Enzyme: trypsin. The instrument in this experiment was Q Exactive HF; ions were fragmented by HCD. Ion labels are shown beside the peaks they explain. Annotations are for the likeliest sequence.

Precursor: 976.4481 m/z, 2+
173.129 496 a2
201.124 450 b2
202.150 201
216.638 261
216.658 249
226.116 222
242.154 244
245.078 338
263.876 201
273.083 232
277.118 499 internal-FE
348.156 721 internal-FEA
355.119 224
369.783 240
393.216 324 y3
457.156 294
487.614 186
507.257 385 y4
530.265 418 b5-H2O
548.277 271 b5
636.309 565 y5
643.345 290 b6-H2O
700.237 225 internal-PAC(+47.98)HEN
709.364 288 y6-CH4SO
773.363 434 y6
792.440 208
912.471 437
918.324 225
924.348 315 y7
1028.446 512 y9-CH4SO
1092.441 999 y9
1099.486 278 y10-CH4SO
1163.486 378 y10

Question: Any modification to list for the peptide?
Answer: Yes. What should be reported: trioxidation on C11 and oxidation on M15.

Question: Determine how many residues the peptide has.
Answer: 17 residues long.

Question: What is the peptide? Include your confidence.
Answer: TVFEALQAPAC(+47.98)HENM(+15.99)VK - 90%

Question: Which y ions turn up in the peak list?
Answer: y3, y4, y5, y6, y7, y9 and y10.

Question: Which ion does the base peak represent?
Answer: m/z 1092.441 corresponds to y9, i.e. the last 9 residues (PACHENMVK), charge 1+.